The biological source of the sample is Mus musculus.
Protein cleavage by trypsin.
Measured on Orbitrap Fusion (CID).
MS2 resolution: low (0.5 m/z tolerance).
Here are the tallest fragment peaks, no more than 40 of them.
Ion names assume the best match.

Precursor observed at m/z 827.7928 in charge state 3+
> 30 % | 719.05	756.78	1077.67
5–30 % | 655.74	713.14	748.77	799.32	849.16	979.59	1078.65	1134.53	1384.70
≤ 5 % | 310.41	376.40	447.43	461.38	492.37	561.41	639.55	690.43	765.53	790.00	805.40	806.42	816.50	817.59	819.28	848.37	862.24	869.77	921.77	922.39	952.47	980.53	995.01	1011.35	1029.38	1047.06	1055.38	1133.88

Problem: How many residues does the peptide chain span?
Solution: 18 amino acid residues.

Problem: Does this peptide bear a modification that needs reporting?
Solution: Yes. To report: a TMT 6/10/11-plex tag on K12 and a TMT 6/10/11-plex tag on K18.

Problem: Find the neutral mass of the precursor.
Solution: Subtract 1.00728 from the m/z and multiply the result by 3: 2480.357 Da.

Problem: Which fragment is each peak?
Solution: 719.05 y15 3+; 756.78 y16 3+; 1077.67 y15 2+; 799.32 y10 2+; 713.14 y8 2+ or y15-H2O 3+; 748.77 y9 2+; 979.59 y13 2+; 805.40 y5; 952.47 y6; 690.43 y4; 376.40 y1; 447.43 y2; 561.41 y3; 765.53 b12 2+

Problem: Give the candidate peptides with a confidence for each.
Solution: ITLPVDFVTADK(+229.16)FDENAK(+229.16), 0.99

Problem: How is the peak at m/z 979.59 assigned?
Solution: The identity of the m/z 979.59 peak is y13 2+: the last 13 residues (DFVTADKFDENAK), charge 2+.

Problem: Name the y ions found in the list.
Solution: y1, y2, y3, y4, y5, y6, y9, y10, y13, y15 and y16.